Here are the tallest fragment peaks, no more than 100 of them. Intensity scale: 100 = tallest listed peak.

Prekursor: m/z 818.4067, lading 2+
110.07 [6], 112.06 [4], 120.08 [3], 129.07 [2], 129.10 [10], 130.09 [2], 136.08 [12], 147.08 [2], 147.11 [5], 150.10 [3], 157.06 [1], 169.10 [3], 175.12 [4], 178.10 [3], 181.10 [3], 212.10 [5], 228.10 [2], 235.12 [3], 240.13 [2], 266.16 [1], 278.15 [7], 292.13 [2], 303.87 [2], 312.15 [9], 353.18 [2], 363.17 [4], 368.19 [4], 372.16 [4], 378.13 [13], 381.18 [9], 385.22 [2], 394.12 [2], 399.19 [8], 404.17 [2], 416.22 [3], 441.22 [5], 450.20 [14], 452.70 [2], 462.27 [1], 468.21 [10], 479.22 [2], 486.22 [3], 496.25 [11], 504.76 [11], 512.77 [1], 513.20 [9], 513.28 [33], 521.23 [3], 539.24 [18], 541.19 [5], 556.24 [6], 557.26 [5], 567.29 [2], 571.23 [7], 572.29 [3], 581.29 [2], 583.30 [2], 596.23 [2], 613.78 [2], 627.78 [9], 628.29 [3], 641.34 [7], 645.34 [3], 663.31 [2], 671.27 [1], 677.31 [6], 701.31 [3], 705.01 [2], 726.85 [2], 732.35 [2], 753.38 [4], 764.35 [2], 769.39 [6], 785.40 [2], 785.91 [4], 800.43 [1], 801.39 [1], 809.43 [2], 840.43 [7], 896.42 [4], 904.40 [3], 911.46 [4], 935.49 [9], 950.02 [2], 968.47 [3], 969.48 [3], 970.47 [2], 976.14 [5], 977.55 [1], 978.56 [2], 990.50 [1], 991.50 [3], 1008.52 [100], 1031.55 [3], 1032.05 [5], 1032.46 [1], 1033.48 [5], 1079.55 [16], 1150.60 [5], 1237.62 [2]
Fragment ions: y1 +R = 175.12 | y4 +PGS = 416.22 | y5 +P = 513.28 | y6 +Q = 641.34 | y7 +Q = 769.39 | y8 +A = 840.43 | y9 +A = 911.46 | y10 +P = 1008.52 | y10++ = 504.76 | y11 +A = 1079.55 | y12 +A = 1150.60 | y13 +S = 1237.62 | b3 +(-17.03)-QLS = 312.15 | b4 +S = 399.19 | b5 +S = 486.22 | b6 +A = 557.26 | b7 +A = 628.29 | y5-NH3 = 496.25 | y10-H2O = 990.50 | y10-NH3 = 991.50 | y12-NH3++ = 567.29 | b4-H2O = 381.18 | b5-H2O = 468.21 | b6-H2O = 539.24 | internal AP = 169.10 | internal AAP = 240.13 | internal PAAQ = 368.19
Top candidate: (-17.03)-QLSSSAAPAAQQPPGSR
How sure: 0.99
Molecular formula: C68H110N22O25
Calculated monoisotopic mass: 1634.8012 Da
Precursor mass error: -1.5 ppm
Source protein: Two pore channel protein 1 (TPCN1, Q9ULQ1)
Precursor neutral mass: 1634.799 Da

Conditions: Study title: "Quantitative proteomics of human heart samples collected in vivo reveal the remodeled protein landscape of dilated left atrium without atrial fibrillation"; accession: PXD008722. Sample from Homo sapiens. Recorded for this sample: material: right atrium biopsy; clinical group: mitral valve regurgitation; fraction: 11. Digestion was done with trypsin. The measurements used Q Exactive as the mass spectrometer and HCD for fragmentation.